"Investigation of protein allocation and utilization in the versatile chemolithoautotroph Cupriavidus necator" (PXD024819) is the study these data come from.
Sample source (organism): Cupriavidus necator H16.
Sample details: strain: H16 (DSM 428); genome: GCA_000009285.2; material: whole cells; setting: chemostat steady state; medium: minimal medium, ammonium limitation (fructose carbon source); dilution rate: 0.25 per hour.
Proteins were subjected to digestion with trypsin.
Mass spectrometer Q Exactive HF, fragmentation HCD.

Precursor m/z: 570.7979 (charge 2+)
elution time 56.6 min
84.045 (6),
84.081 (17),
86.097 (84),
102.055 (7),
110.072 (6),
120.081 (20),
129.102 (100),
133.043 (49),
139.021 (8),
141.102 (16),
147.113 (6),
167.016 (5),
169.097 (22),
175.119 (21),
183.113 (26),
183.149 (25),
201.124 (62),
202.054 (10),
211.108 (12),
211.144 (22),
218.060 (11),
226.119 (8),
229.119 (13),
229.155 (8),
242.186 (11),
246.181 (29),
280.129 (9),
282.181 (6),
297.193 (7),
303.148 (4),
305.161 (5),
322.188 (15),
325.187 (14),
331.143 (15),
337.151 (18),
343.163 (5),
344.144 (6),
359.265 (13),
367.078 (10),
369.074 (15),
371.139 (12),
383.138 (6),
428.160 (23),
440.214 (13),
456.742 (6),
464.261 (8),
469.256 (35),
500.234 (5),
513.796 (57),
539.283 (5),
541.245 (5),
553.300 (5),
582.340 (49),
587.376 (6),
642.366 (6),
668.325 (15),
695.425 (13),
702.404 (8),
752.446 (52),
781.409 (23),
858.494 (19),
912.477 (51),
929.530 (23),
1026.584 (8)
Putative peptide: EVC[+57.0215]GLLFFR - 0.99
Explained intensity: 47%; Cleavages seen: 7 of 8; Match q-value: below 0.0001
Assigned peaks:
84.045 (6) E-H2O immonium,
84.081 (17) ?,
86.097 (84) L/I immonium,
102.055 (7) a1,
110.072 (6) ?,
120.081 (20) F immonium,
129.102 (100) ?,
133.043 (49) C(cam) immonium,
139.021 (8) ?,
141.102 (16) ?,
147.113 (6) ?,
167.016 (5) ?,
169.097 (22) ?,
175.119 (21) y1,
183.113 (26) ?,
183.149 (25) ?,
201.124 (62) a2,
202.054 (10) ?,
211.108 (12) b2-H2O,
211.144 (22) ?,
218.060 (11) internal-C[+57.0215]G,
226.119 (8) ?,
229.119 (13) b2,
229.155 (8) ?,
242.186 (11) ?,
246.181 (29) ?,
280.129 (9) ?,
282.181 (6) ?,
297.193 (7) ?,
303.148 (4) ?,
305.161 (5) y2-NH3,
322.188 (15) y2,
325.187 (14) ?,
331.143 (15) internal-C[+57.0215]GL,
337.151 (18) ?,
343.163 (5) ?,
344.144 (6) ?,
359.265 (13) ?,
367.078 (10) ?,
369.074 (15) ?,
371.139 (12) b3-H2O,
383.138 (6) ?,
428.160 (23) b4-H2O,
440.214 (13) ?,
456.742 (6) y7 2+,
464.261 (8) ?,
469.256 (35) y3,
500.234 (5) ?,
513.796 (57) ?,
539.283 (5) ?,
541.245 (5) b5-H2O,
553.300 (5) ?,
582.340 (49) y4,
587.376 (6) ?,
642.366 (6) ?,
668.325 (15) ?,
695.425 (13) y5,
702.404 (8) ?,
752.446 (52) y6,
781.409 (23) ?,
858.494 (19) ?,
912.477 (51) y7,
929.530 (23) ?,
1026.584 (8) ?